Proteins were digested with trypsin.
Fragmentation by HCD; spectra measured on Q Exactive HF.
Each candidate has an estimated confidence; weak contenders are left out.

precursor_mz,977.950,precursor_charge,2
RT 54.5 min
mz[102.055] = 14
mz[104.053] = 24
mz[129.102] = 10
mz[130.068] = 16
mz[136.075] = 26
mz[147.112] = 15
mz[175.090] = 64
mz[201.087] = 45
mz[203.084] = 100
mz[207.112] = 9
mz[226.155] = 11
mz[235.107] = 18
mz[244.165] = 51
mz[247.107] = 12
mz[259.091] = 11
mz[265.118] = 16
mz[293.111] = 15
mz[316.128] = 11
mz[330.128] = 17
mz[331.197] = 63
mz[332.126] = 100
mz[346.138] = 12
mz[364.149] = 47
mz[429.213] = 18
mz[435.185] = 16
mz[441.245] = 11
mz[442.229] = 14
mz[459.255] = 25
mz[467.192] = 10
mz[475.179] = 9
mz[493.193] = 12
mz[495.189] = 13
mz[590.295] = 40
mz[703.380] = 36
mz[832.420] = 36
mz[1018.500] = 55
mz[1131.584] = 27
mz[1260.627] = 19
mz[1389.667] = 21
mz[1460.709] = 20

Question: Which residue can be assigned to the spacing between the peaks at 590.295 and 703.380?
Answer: The observed gap, 113.085, agrees with the residue mass of leucine or isoleucine (L/I), 113.084.

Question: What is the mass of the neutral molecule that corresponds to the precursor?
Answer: With 1.00728 as the proton mass, (m/z − 1.00728) × 2 = 1953.885 Da.

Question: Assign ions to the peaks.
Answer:
- 102.055: imm. E
- 104.053: imm. M
- 129.102: y1-H2O
- 136.075: imm. Y
- 147.112: y1
- 175.090: a2
- 201.087: int(AE)
- 203.084: b2
- 207.112: int(YA-CO)
- 226.155: y2-H2O
- 235.107: int(YA)
- 244.165: y2
- 259.091: int(EE)
- 265.118: int(EY-CO)
- 293.111: int(EY)
- 316.128: int(WE)
- 330.128: int(AEE)
- 331.197: y3
- 332.126: b3
- 346.138: int(AEY-H2O)
- 364.149: int(AEY)
- 429.213: int(ELW)
- 435.185: int(AEYA)
- 441.245: y4-H2O
- 442.229: y4-NH3
- 459.255: y4
- 467.192: a4
- 493.193: int(EYAE)
- 495.189: b4
- 590.295: y5
- 703.380: y6
- 832.420: y7
- 1018.500: y8
- 1131.584: y9
- 1260.627: y10
- 1389.667: y11
- 1460.709: y12

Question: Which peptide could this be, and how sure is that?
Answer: MAEYAEELWELMQSPK (99%)

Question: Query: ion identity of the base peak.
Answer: The ion b3 gives the peak at m/z 332.126; it corresponds to the first 3 residues (MAE), charge 1+.

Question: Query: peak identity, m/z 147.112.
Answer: The peak at m/z 147.112 comes from y1, that is, the last residue (K), charge 1+.